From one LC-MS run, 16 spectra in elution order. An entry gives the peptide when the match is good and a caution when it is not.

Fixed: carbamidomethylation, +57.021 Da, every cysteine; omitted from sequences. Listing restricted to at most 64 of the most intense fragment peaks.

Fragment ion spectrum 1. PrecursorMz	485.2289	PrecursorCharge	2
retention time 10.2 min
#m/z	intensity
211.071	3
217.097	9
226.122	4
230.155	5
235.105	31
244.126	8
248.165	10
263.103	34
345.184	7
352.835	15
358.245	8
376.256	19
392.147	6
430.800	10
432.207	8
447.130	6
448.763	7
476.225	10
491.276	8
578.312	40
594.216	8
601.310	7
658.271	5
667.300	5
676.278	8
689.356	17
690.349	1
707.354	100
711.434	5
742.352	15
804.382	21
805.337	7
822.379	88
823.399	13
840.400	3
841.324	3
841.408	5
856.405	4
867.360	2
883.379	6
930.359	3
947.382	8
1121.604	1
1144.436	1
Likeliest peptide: FDESDKTK
Posterior probability: 0.99
Other candidates: none in contention
PTMs: none
Peak assignments: a2 at 235.11, y2 at 248.17, b2 at 263.10, y3-H2O at 358.25, y3 at 376.26, b3 at 392.15, internal-SDKT at 432.21, precursor-H2O++ at 476.23, y4 at 491.28, y5 at 578.31, b5 at 594.22, y6-H2O at 689.36, y6 at 707.35, y7-H2O at 804.38, b7-H2O at 805.34, y7 at 822.38

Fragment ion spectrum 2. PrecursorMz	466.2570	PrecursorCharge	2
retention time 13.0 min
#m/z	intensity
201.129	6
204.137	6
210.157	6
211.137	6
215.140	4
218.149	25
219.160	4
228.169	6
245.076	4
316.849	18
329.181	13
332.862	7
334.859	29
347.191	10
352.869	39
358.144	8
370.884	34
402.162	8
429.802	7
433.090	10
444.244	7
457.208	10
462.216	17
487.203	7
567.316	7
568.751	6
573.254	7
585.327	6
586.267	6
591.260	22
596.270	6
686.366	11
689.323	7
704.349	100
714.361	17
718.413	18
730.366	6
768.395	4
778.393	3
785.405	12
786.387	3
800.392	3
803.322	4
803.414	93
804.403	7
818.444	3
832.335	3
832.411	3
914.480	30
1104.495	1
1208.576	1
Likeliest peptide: KVLEDEAK
Posterior probability: 0.99
Other candidates: none in contention
PTMs: none
Peak assignments: b2-H2O at 210.16, y2 at 218.15, b2 at 228.17, internal-ED at 245.08, y3-H2O at 329.18, y3 at 347.19, y4 at 462.22, internal-LEDE at 487.20, b5-H2O at 567.32, y5-H2O at 573.25, b5 at 585.33, y5 at 591.26, a6 at 686.37, y6 at 704.35, b6 at 714.36, b7 at 785.41, y7-NH3 at 786.39, y7 at 803.41

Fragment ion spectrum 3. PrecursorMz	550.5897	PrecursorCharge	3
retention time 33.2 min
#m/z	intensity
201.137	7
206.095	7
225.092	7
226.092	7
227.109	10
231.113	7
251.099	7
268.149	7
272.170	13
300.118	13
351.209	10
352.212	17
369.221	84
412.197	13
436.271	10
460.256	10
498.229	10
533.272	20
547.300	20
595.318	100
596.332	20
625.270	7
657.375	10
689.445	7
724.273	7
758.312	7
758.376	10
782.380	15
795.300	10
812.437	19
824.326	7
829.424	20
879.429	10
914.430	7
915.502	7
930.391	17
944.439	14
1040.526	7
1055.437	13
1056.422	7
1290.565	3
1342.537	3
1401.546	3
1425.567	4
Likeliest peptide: PSDYDKDAYPEPPR
Posterior probability: 0.99
Other candidates: none in contention
PTMs: none
Peak assignments: y2 at 272.17, b3 at 300.12, y3 at 369.22, y5 at 595.32, y6 at 758.38, y7 at 829.42, y8 at 944.44, b9 at 1055.44

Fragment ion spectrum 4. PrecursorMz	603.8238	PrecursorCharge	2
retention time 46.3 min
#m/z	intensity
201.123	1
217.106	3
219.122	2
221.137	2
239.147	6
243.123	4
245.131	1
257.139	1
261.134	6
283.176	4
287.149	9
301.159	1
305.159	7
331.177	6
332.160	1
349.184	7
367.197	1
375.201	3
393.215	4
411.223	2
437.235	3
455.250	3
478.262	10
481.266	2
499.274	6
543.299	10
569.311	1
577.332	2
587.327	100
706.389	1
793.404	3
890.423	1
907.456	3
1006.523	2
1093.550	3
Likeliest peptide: ISVNSEVPFSK
Posterior probability: 0.90
Other candidates: none in contention
PTMs: none
Peak assignments: b2 at 201.12, y4 at 478.26, y5 at 577.33, y6 at 706.39, y7 at 793.40, y8-NH3 at 890.42, y8 at 907.46, y9 at 1006.52, y10 at 1093.55

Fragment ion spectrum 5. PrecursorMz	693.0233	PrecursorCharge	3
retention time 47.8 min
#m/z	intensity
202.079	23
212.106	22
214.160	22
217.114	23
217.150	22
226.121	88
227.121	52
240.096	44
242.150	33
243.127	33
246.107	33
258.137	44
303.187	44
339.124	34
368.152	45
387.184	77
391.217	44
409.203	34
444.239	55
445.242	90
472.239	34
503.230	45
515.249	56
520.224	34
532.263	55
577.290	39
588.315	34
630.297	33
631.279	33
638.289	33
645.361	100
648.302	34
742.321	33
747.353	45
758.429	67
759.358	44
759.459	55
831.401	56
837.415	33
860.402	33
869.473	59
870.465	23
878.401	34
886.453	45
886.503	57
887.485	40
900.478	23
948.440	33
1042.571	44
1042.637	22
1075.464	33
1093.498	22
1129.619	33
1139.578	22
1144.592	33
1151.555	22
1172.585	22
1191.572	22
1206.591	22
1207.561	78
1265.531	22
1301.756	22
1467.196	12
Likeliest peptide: QYVEQQTASGVQLIQQEK
Posterior probability: 0.90
Other candidates: none in contention
PTMs: none
Peak assignments: y3-NH3 at 387.18, y4-NH3 at 515.25, y4 at 532.26, b5-H2O at 630.30, b5-NH3 at 631.28, y5 at 645.36, b5 at 648.30, y6 at 758.43, y7-NH3 at 869.47, y7 at 886.50, b8 at 948.44, y9 at 1042.57, b10-NH3 at 1075.46, y10 at 1129.62, b11 at 1191.57

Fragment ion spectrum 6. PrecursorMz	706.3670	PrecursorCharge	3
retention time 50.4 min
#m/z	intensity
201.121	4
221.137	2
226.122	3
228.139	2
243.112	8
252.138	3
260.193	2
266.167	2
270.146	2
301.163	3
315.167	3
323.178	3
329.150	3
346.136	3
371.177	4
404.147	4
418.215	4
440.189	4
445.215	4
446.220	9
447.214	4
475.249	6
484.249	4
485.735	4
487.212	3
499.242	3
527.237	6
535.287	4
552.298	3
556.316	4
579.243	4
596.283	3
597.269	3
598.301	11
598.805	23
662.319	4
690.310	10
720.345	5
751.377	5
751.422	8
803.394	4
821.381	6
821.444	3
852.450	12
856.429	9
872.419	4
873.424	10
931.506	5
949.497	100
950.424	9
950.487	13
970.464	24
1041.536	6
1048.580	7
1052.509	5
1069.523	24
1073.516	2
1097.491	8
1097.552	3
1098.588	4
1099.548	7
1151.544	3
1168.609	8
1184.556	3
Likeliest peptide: GANQIEKDNVVPTAQEYLK
Posterior probability: 0.99
Other candidates: none in contention
PTMs: none
Peak assignments: b3 at 243.11, y2 at 260.19, internal-PTA at 270.15, internal-DNV at 329.15, y7-NH3++ at 418.22, y8++ at 475.25, b5 at 484.25, b9++ at 485.74, y4 at 552.30, internal-PTAQEY at 690.31, y7 at 852.45, b8 at 856.43, y8-H2O at 931.51, y8 at 949.50, b9 at 970.46, a10 at 1041.54, y9 at 1048.58, b10-NH3 at 1052.51, b10 at 1069.52, b11 at 1168.61

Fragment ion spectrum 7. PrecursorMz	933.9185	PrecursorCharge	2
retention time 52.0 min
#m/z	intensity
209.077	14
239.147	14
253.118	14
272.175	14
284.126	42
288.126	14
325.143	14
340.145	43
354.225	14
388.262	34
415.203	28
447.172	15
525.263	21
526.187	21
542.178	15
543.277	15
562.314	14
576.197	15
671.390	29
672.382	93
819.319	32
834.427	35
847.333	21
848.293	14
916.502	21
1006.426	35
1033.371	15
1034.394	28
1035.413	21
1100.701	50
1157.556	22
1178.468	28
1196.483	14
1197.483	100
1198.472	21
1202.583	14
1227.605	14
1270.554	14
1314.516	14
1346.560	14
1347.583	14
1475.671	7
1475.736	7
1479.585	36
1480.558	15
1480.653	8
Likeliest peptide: FGTSDSDHWYPADLQK
Posterior probability: 0.90
Other candidates: none in contention
PTMs: none
Peak assignments: y3 at 388.26, y6 at 671.39, y7 at 834.43, b8 at 847.33, y9 at 1157.56, b10-H2O at 1178.47, b10 at 1196.48, b12-H2O at 1346.56, b13 at 1479.59

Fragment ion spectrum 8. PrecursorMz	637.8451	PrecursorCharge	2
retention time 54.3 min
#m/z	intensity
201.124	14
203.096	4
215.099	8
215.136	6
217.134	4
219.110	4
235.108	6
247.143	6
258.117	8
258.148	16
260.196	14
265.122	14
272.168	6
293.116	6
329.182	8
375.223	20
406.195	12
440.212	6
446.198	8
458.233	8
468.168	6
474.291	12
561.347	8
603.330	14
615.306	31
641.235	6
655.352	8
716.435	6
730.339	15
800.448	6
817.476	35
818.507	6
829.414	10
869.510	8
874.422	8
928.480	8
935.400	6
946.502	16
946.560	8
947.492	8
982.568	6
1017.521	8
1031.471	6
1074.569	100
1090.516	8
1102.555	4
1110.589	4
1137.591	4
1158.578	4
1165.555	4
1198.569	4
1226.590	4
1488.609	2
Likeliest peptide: SLGAETLEVDIK
Posterior probability: 0.99
Other candidates: none in contention
PTMs: none
Peak assignments: b2 at 201.12, b3 at 258.15, y2 at 260.20, b4 at 329.18, y3 at 375.22, b5-H2O at 440.21, b5 at 458.23, y4 at 474.29, y5 at 603.33, y7-NH3 at 800.45, y7 at 817.48, y8-H2O at 928.48, y8 at 946.50, y10 at 1074.57, b11-H2O at 1110.59

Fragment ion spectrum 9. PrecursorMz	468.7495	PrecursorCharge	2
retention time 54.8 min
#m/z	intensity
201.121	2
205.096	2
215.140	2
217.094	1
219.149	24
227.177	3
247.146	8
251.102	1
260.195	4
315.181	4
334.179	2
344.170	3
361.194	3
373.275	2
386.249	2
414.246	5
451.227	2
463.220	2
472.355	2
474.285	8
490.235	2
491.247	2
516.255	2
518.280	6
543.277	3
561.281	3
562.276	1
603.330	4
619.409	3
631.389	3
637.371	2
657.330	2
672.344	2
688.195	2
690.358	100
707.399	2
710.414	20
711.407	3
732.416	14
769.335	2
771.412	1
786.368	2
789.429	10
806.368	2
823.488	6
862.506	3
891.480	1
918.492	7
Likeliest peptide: FVSELWR
Posterior probability: 0.99
Other candidates: none in contention
PTMs: none
Peak assignments: a2 at 219.15, b2 at 247.15, b3 at 334.18, y2-NH3 at 344.17, y2 at 361.19, b4 at 463.22, y3 at 474.29, y4 at 603.33, y5-H2O at 672.34, y5 at 690.36, y6-H2O at 771.41, y6 at 789.43

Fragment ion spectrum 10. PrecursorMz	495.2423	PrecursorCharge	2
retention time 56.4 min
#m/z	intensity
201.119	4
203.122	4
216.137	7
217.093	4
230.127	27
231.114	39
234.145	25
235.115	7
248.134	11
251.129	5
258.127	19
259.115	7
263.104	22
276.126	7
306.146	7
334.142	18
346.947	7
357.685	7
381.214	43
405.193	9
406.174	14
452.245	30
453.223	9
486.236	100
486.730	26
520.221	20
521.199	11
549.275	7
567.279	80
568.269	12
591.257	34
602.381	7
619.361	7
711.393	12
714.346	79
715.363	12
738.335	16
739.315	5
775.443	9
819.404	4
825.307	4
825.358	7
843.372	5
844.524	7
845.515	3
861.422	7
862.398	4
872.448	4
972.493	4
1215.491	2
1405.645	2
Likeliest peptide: QFFDAFSK
Posterior probability: 0.99
Other candidates: none in contention
PTMs: none
Peak assignments: y2-H2O at 216.14, y2 at 234.15, b2-H2O at 258.13, internal-FD at 263.10, internal-AFS at 306.15, internal-FDA at 334.14, y3 at 381.21, b3-H2O at 405.19, b3-NH3 at 406.17, y4 at 452.25, precursor-H2O++ at 486.24, precursor-NH3++ at 486.73, b4-H2O at 520.22, b4-NH3 at 521.20, y5-H2O at 549.28, y5 at 567.28, b5-H2O at 591.26, y6 at 714.35, b6-H2O at 738.34, b6-NH3 at 739.32, b7-H2O at 825.36, b7 at 843.37, y7 at 861.42

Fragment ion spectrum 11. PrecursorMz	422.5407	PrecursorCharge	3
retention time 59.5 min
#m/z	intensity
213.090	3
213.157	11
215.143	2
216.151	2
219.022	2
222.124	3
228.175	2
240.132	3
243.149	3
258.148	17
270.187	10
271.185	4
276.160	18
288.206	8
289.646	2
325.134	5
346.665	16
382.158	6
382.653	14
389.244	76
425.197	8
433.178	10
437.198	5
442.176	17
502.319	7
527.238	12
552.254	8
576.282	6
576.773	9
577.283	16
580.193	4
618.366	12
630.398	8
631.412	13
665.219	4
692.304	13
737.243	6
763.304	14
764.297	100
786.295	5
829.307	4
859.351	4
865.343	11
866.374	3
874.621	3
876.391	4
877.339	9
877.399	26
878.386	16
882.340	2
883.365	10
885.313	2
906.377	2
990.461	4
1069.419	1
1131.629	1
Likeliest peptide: FMDAPDSLIEK
Posterior probability: 0.80
Other candidates: none of these, 0.20
Peak assignments: y4-NH3++ at 243.15, y2-H2O at 258.15, y2 at 276.16, y3 at 389.24, y4 at 502.32, b7 at 764.30, b8-H2O at 859.35, b8 at 877.40, b9 at 990.46

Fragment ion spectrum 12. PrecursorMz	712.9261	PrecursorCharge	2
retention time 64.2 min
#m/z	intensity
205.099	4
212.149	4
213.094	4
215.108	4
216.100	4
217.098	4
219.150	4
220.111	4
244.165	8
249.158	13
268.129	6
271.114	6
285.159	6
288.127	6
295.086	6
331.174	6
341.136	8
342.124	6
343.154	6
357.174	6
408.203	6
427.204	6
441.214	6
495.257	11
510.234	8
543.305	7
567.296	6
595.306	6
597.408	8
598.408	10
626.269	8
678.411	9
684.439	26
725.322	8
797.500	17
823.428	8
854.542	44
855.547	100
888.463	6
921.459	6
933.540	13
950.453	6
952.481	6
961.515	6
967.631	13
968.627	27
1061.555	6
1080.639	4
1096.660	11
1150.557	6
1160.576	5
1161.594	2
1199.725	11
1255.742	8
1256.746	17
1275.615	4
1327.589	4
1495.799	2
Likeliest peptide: AVGTELGISPVIIR
Posterior probability: 0.90
Other candidates: none in contention
PTMs: none
Peak assignments: y5 at 597.41, y6 at 684.44, y8 at 854.54, y9 at 967.63, y10 at 1096.66

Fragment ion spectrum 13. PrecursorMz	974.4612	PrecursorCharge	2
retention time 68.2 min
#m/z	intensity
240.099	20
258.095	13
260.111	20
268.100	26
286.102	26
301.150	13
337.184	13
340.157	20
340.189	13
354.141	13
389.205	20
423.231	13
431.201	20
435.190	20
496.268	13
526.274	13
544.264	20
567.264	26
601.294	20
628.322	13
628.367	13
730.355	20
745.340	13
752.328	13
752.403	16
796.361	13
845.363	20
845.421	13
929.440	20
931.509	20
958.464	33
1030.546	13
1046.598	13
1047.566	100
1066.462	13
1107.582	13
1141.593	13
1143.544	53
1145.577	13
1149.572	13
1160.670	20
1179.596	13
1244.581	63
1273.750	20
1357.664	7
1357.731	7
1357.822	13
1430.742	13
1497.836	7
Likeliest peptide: DSTLSSLTGQLDYSGFEK
Posterior probability: 0.90
Other candidates: none in contention
PTMs: none
Peak assignments: b3-H2O at 286.10, internal-STLS at 389.21, y3 at 423.23, y6 at 730.36, y7 at 845.36, y8 at 958.46, y10 at 1143.54, y11 at 1244.58, y12 at 1357.66

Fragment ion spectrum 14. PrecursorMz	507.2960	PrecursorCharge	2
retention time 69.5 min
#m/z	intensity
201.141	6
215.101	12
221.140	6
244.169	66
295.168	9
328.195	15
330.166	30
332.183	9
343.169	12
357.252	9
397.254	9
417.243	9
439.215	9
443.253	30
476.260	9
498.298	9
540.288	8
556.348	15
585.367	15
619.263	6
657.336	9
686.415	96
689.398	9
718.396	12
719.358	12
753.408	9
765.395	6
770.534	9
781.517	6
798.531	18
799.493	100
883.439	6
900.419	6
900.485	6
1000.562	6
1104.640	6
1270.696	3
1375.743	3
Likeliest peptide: DVLTDLIPK
Posterior probability: 0.99
Other candidates: none in contention
PTMs: none
Peak assignments: b2 at 215.10, y2 at 244.17, b3 at 328.20, internal-LTD at 330.17, y3 at 357.25, internal-LTDL at 443.25, precursor-H2O++ at 498.30, y5 at 585.37, b6 at 657.34, y6 at 686.42, y7 at 799.49

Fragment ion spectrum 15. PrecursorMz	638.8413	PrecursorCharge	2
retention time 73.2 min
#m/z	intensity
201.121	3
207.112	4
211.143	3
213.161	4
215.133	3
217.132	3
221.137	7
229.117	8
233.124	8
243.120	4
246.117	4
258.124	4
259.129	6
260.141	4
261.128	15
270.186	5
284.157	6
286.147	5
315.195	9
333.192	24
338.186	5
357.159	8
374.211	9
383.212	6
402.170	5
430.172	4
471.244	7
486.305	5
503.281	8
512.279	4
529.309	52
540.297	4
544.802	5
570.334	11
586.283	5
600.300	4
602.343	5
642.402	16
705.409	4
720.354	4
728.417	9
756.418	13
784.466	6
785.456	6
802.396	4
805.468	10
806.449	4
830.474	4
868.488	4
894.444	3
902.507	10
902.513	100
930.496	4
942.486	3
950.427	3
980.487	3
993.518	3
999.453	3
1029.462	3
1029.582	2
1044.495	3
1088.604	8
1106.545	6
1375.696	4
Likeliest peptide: STWPYLPVWK
Posterior probability: 0.99
Other candidates: none in contention
PTMs: none
Peak assignments: internal-LP at 211.14, y2 at 333.19, b3-H2O at 357.16, internal-PYL at 374.21, internal-PVW at 383.21, y4-NH3 at 512.28, y4 at 529.31, y8++ at 544.80, internal-PYLPV at 570.33, y5 at 642.40, y6 at 805.47, y7 at 902.51, y8 at 1088.60

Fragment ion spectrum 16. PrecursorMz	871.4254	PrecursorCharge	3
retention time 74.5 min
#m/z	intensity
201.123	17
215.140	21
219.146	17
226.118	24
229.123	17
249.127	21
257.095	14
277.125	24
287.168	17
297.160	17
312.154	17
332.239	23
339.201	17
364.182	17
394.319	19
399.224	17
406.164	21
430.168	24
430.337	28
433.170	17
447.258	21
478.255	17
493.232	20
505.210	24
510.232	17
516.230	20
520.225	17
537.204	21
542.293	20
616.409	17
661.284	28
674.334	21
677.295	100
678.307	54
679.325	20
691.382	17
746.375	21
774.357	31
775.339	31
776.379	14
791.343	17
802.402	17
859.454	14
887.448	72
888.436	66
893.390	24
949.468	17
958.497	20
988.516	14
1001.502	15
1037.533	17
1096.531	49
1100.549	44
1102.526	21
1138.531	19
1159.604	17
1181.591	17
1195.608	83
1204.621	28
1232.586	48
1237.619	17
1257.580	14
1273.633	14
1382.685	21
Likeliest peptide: GSNRFDPIVNMWVFEEMIDGKK
Posterior probability: 0.90
Other candidates: none in contention
PTMs: none
Peak assignments: internal-FEE at 406.16, y4 at 447.26, internal-FEEM at 537.20, b6 at 677.30, y6 at 691.38, b7 at 774.36, y7-H2O at 802.40, b8 at 887.45, y8 at 949.47, y9 at 1096.53, b10 at 1100.55, y10 at 1195.61

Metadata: Organism(s): Oncorhynchus mykiss. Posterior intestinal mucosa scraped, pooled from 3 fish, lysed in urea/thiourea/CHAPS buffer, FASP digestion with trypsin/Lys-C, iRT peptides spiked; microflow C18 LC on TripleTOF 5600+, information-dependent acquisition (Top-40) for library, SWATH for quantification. Sample details: material: posterior intestinal mucosa; treatment: Yersinia ruckeri biotype 2 (A7959-11) bath exposure; time: 3 days post exposure; extract: FASP tryptic digest. Proteolysis was carried out with trypsin. Instrument used: TripleTOF 5600.